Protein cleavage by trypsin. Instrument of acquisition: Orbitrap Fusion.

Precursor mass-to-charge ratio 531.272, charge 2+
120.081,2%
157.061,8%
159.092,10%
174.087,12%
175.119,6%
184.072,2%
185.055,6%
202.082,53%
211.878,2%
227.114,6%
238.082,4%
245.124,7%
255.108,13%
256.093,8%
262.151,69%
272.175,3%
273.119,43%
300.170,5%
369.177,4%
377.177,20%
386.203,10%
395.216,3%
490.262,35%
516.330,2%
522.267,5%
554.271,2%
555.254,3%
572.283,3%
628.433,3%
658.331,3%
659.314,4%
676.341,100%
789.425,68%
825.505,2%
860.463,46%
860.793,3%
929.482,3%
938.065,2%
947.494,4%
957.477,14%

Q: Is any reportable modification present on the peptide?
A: No, none to report.

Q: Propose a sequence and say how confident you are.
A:
1) NSALWLDSR, 0.99

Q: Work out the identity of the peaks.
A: 159.092 (Imm-W), 174.087 (a2), 175.119 (y1), 184.072 (b2-H2O), 185.055 (b2-NH3), 202.082 (b2), 245.124 (a3), 255.108 (b3-H2O), 256.093 (b3-NH3), 262.151 (y2), 272.175 (int LW-CO), 273.119 (b3), 300.170 (int LW), 369.177 (b4-NH3), 377.177 (y3), 386.203 (b4), 395.216 (y6(2+)), 490.262 (y4), 522.267 (precursor-H2O(2+)), 554.271 (b5-H2O), 555.254 (b5-NH3), 572.283 (b5), 658.331 (y5-H2O), 659.314 (y5-NH3), 676.341 (y5), 789.425 (y6), 860.463 (y7), 929.482 (y8-H2O), 947.494 (y8)

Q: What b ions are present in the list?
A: b2, b3, b4 and b5.

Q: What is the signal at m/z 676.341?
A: m/z 676.341 is due to y5, that is, the last 5 residues (WLDSR), charge 1+.